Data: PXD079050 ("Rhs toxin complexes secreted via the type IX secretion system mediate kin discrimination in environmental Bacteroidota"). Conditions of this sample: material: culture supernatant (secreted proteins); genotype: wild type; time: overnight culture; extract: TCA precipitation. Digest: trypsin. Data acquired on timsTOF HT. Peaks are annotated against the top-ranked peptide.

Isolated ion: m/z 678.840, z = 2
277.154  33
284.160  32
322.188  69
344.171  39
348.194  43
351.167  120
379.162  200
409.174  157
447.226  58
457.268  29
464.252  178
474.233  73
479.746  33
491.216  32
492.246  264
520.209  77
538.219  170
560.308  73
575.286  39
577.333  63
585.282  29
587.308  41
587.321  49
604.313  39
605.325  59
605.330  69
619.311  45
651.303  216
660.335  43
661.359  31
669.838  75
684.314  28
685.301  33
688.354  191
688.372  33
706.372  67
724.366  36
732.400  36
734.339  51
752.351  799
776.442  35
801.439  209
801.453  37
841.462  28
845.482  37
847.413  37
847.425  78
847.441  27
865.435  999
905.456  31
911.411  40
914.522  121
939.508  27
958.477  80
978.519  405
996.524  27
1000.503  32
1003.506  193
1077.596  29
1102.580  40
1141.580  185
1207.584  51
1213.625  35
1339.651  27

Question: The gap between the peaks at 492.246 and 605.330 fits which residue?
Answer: The step is 113.084; leucine or isoleucine (L/I) has residue mass 113.084 and matches it.

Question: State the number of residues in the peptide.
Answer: The peptide is 12 residues long.

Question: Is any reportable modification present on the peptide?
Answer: Yes. What should be reported: oxidation on M10.

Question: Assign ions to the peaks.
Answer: 409.174 (y3 +M(ox)KD), 538.219 (y4 +E), 651.303 (y5 +L), 752.351 (y6 +T), 865.435 (y7 +L), 978.519 (y8 +L), 1141.580 (y9 +Y), 379.162 (b4), 492.246 (b5 +L), 605.330 (b6 +L), 706.372 (b7 +T), 520.209 (y4-18), 587.308 (y5-64), 688.354 (y6-64), 734.339 (y6-18), 801.439 (y7-64), 847.425 (y7-18), 914.522 (y8-64), 474.233 (b5-18), 587.321 (b6-18), 688.372 (b7-18), 801.453 (b8-18), 351.167 (a4), 464.252 (a5), 577.333 (a6), 669.838 (parent-18^2), 277.154 (int YL), 348.194 (int AYL), 457.268 (int LTLE), 491.216 (int TLEM(ox))

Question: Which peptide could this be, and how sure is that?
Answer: {"SGAYLLTLEM(ox)KD": "confident"}

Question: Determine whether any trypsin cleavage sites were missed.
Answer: The chain stayed uncut after K11, which makes 1.

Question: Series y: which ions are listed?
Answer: y3, y4, y5, y6, y7, y8 and y9.

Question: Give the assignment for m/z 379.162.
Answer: The peak at m/z 379.162 is b4: the first 4 residues (SGAY), charge 1+.

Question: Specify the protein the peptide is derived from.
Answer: T9SS C-terminal target domain-containing protein (D1631_13130, A0A3M7THP5), residues 855 to 866; it is shared, with other genes numbering 1.